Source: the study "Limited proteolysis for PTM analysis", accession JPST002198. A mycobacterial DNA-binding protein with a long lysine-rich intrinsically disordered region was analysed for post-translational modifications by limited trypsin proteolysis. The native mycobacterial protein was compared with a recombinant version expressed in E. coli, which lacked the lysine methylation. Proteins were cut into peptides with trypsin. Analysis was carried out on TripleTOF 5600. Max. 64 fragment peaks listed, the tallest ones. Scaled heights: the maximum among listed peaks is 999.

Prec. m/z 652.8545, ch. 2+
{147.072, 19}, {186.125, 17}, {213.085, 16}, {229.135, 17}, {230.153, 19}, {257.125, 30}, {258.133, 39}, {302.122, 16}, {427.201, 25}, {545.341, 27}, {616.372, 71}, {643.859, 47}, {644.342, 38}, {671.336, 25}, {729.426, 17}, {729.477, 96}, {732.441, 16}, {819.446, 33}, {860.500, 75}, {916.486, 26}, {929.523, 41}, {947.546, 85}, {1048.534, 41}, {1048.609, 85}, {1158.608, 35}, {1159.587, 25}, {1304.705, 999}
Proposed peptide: AGQTSMIARLEK
Confidence: confident, 99%
Also possible: none found
Modifications: none; Chemical formula: C54H97N17O18S; Calculated monoisotopic mass: 1303.6918 Da; Mass error: +2.0 ppm; Intensity explained: 74%; Backbone bonds with an ion: 6 of 11; Source protein: Fructose-bisphosphate aldolase class 2 (fbaA, P0AB72); Taxon: Escherichia coli; Precursor neutral mass: 1303.694 Da
Peak assignments: 545.341 y4, 616.372 y5, 860.500 y7, 947.546 y8, 257.125 b3, 1158.608 b11, 929.523 y8-H2O, 427.201 b5-H2O, 643.859 parent-H2O²⁺, 644.342 parent-NH3²⁺, 1304.705 parent